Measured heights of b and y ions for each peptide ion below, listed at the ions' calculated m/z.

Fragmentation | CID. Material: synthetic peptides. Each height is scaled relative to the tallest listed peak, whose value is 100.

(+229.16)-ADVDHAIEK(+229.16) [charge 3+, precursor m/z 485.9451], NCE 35
picco 309.705: 1 <y3++>
picco 345.223: 1 <y4++>
picco 376.276: 18 <y1>
picco 384.198: 67 <b5++>
picco 413.753: 16 <y5++>
picco 416.234: 14 <b2>
picco 419.716: 100 <b6++>
picco 471.266: 7 <y6++>
picco 476.258: 34 <b7++>
picco 505.318: 52 <y2>
picco 515.303: 2 <b3>
picco 520.801: 12 <y7++>
picco 540.780: 16 <b8++>
picco 618.402: 54 <y3>
picco 630.330: 24 <b4>
picco 689.440: 19 <y4>
picco 767.389: 4 <b5>

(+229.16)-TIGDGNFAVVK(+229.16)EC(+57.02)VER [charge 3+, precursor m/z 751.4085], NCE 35
picco 331.218: 6 <b1>
picco 403.230: 2 <y3>
picco 444.302: 8 <b2>
picco 501.323: 6 <b3>
picco 525.284: 4 <y6++>
picco 563.261: 13 <y4>
picco 574.818: 6 <y7++>
picco 616.350: 48 <b4>
picco 624.353: 6 <y8++>
picco 659.871: 4 <y9++>
picco 673.372: 8 <b5>
picco 692.303: 6 <y5>
picco 733.405: 37 <y10++>
picco 780.961: 10 <b11++>
picco 787.415: 10 <b6>
picco 790.427: 6 <y11++>
picco 818.938: 100 <y12++>
picco 845.482: 15 <b12++>
picco 876.451: 10 <y13++>
picco 904.962: 21 <y14++>
picco 925.498: 8 <b13++>
picco 934.483: 4 <b7>
picco 961.504: 17 <y15++>
picco 975.032: 6 <b14++>
picco 1005.520: 8 <b8>
picco 1039.553: 38 <b15++>
picco 1049.561: 31 <y6>
picco 1104.589: 4 <b9>
picco 1148.630: 4 <y7>
picco 1203.657: 2 <b10>
picco 1247.698: 2 <y8>

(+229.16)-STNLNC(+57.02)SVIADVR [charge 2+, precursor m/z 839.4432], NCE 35
picco 274.187: 44 <y2>
picco 317.202: 2 <b1>
picco 389.214: 1 <y3>
picco 418.250: 2 <b2>
picco 460.251: 2 <y4>
picco 532.293: 5 <b3>
picco 573.336: 3 <y5>
picco 645.377: 8 <b4>
picco 672.404: 2 <y6>
picco 759.436: 8 <y7>
picco 919.467: 7 <y8>
picco 1006.482: 5 <b7>
picco 1033.510: 7 <y9>
picco 1105.551: 12 <b8>
picco 1146.594: 5 <y10>
picco 1218.635: 10 <b9>
picco 1260.636: 3 <y11>
picco 1289.672: 6 <b10>
picco 1361.684: 4 <y12>
picco 1404.699: 100 <b11>
picco 1503.767: 5 <b12>

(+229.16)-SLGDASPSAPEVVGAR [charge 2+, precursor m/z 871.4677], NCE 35
picco 303.178: 1 <y3>
picco 317.202: 7 <b1>
picco 402.246: 5 <y4>
picco 430.286: 7 <b2>
picco 487.308: 7 <b3>
picco 501.314: 12 <y5>
picco 602.335: 99 <b4>
picco 673.372: 13 <b5>
picco 727.410: 13 <y7>
picco 760.404: 22 <b6>
picco 798.447: 4 <y8>
picco 885.479: 2 <y9>
picco 944.489: 4 <b8>
picco 982.532: 32 <y10>
picco 1015.526: 17 <b9>
picco 1069.564: 16 <y11>
picco 1140.601: 100 <y12>
picco 1241.621: 8 <b11>
picco 1255.628: 5 <y13>
picco 1312.649: 12 <y14>
picco 1340.690: 3 <b12>
picco 1425.733: 4 <y15>
picco 1439.758: 3 <b13>
picco 1567.817: 3 <b15>

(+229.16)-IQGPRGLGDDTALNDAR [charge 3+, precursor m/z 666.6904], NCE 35
picco 246.156: 17 <y2>
picco 343.254: 2 <b1>
picco 391.248: 2 <b5++>
picco 471.313: 2 <b2>
picco 528.334: 2 <b3>
picco 562.325: 19 <b9++>
picco 588.310: 1 <y5>
picco 619.838: 22 <b10++>
picco 705.881: 6 <b12++>
picco 760.395: 10 <y7>
picco 762.423: 5 <b13++>
picco 764.379: 2 <y15++>
picco 819.444: 6 <b14++>
picco 828.408: 2 <y16++>
picco 875.422: 8 <y8>
picco 876.958: 100 <b15++>
picco 912.476: 4 <b16++>

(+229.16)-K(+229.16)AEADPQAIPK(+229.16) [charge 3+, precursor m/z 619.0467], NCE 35
picco 376.276: 2 <y1>
picco 394.258: 2 <b3++>
picco 441.784: 2 <y6++>
picco 473.328: 28 <y2>
picco 487.290: 100 <b5++>
picco 535.816: 1 <b6++>
picco 586.413: 4 <y3>
picco 587.428: 2 <b1>
picco 599.845: 6 <b7++>
picco 635.364: 19 <b8++>
picco 657.450: 2 <y4>
picco 691.906: 15 <b9++>
picco 882.561: 24 <y6>
picco 973.572: 4 <b5>

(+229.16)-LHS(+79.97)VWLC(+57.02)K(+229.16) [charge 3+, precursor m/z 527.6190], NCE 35
picco 240.660: 1 <b2++>
picco 268.657: 7 <y2++>
picco 325.199: 27 <y3++>
picco 343.254: 2 <b1>
picco 373.694: 4 <b4++>
picco 376.276: 28 <y1>
picco 418.239: 58 <y4++>
picco 466.733: 82 <b5++>
picco 467.773: 8 <y5++>
picco 480.313: 6 <b2>
picco 536.306: 100 <y2>
picco 603.291: 13 <b7++>
picco 619.801: 1 <y7++>
picco 647.312: 2 <b3>
picco 649.390: 61 <y3>
picco 746.380: 4 <b4>
picco 835.470: 12 <y4>
picco 932.459: 8 <b5>
picco 1045.543: 2 <b6>

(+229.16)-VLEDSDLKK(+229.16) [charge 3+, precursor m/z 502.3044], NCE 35
picco 252.689: 21 <y2++>
picco 309.231: 97 <y3++>
picco 329.239: 3 <b1>
picco 366.744: 5 <y4++>
picco 376.276: 100 <y1>
picco 410.260: 85 <y5++>
picco 442.323: 6 <b2>
picco 467.774: 17 <y6++>
picco 504.371: 2 <y2>
picco 565.319: 1 <b8++>
picco 571.365: 13 <b3>
picco 588.837: 4 <y8++>
picco 617.455: 4 <y3>
picco 686.392: 64 <b4>
picco 732.482: 1 <y4>
picco 773.424: 3 <b5>
picco 888.451: 57 <b6>
picco 1001.535: 11 <b7>

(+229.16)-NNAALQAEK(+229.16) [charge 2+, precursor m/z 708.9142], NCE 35
picco 344.213: 21 <b1>
picco 376.276: 75 <y1>
picco 458.256: 35 <b2>
picco 480.290: 2 <y7++>
picco 505.318: 33 <y2>
picco 529.293: 56 <b3>
picco 576.355: 59 <y3>
picco 600.330: 100 <b4>
picco 713.414: 13 <b5>
picco 817.498: 55 <y5>
picco 841.473: 43 <b6>
picco 888.535: 53 <y6>
picco 912.510: 31 <b7>
picco 959.572: 40 <y7>
picco 1041.553: 70 <b8>
picco 1073.615: 36 <y8>

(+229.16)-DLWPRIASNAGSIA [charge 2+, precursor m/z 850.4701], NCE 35
picco 345.197: 22 <b1>
picco 458.281: 14 <b2>
picco 541.321: 2 <b7++>
picco 584.837: 2 <b8++>
picco 619.305: 1 <y7>
picco 641.859: 11 <b9++>
picco 644.361: 24 <b3>
picco 677.377: 10 <b10++>
picco 678.375: 3 <y13++>
picco 690.342: 2 <y8>
picco 705.888: 19 <b11++>
picco 741.413: 9 <b4>
picco 749.404: 100 <b12++>
picco 805.946: 69 <b13++>
picco 897.514: 2 <b5>
picco 959.527: 1 <y10>
picco 1010.598: 2 <b6>
picco 1056.580: 29 <y11>
picco 1081.636: 5 <b7>
picco 1168.668: 1 <b8>
picco 1242.659: 10 <y12>
picco 1282.711: 2 <b9>
picco 1353.748: 2 <b10>
picco 1355.743: 18 <y13>
picco 1410.769: 2 <b11>
picco 1497.801: 4 <b12>

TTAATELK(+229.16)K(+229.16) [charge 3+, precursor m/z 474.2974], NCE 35
picco 203.103: 10 <b2>
picco 274.140: 4 <b3>
picco 345.177: 13 <b4>
picco 367.270: 37 <y2++>
picco 376.276: 29 <y1>
picco 423.812: 29 <y3++>
picco 446.225: 7 <b5>
picco 488.334: 29 <y4++>
picco 523.308: 12 <b8++>
picco 538.858: 26 <y5++>
picco 574.376: 35 <y6++>
picco 575.267: 16 <b6>
picco 609.895: 100 <y7++>
picco 660.419: 3 <y8++>
picco 688.351: 5 <b7>

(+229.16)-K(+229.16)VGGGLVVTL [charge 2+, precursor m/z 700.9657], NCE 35
picco 233.150: 1 <y2>
picco 429.284: 4 <b5++>
picco 485.826: 32 <b6++>
picco 535.360: 90 <b7++>
picco 584.895: 100 <b8++>
picco 587.428: 4 <b1>
picco 635.418: 53 <b9++>
picco 686.497: 2 <b2>
picco 970.645: 4 <b6>
picco 1069.713: 7 <b7>
picco 1168.782: 4 <b8>

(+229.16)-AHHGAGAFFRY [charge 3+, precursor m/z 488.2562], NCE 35
picco 182.081: 4 <y1>
picco 288.166: 35 <b3++>
picco 301.207: 9 <b1>
picco 316.663: 83 <y4++>
picco 338.182: 9 <y2>
picco 352.182: 42 <y5++>
picco 380.692: 30 <y6++>
picco 416.211: 28 <y7++>
picco 438.266: 100 <b2>
picco 444.722: 3 <y8++>
picco 513.251: 92 <y9++>
picco 563.293: 4 <b9++>
picco 575.325: 10 <b3>
picco 632.347: 24 <b4>
picco 641.344: 9 <b10++>
picco 703.384: 10 <b5>
picco 760.405: 34 <b6>
picco 831.415: 25 <y7>
picco 888.436: 45 <y8>